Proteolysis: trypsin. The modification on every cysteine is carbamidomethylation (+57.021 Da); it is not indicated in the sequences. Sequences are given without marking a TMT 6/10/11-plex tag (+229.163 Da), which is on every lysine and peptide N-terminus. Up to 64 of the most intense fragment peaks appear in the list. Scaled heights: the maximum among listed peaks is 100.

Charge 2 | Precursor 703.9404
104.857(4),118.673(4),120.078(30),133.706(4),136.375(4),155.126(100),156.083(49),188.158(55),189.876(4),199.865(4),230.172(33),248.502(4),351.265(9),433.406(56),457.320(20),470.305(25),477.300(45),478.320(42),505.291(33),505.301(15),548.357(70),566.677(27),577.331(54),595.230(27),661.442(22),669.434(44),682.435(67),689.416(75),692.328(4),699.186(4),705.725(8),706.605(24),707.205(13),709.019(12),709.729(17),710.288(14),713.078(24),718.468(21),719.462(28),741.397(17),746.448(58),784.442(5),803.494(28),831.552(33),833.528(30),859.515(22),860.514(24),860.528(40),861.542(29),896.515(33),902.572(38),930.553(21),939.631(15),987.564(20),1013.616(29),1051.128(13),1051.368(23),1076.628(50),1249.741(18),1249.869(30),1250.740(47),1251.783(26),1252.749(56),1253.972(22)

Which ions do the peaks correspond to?
y3 +ATK = 548.357, y4 +I = 661.442, y5 +G = 718.468, y6 +L = 831.552, y7 +A = 902.572, b2 +FQ = 505.301, b4 +AL = 689.416, b5 +G = 746.448, b6 +I = 859.515, b7 +A = 930.553, b8-H2O = 1013.616, a2 = 477.300, b6 iso1 = 860.514

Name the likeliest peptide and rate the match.
FQALGIATK
Conf.: high

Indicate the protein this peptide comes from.
60S acidic ribosomal protein P0 (HaLaN_21243, A0A699ZYZ7, Haematococcus lacustris), residues 138 to 146.

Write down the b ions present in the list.
b2, b4, b5, b6 and b7.

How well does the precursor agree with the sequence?
The theoretical m/z is 703.9422, which gives an error of -2.6 ppm.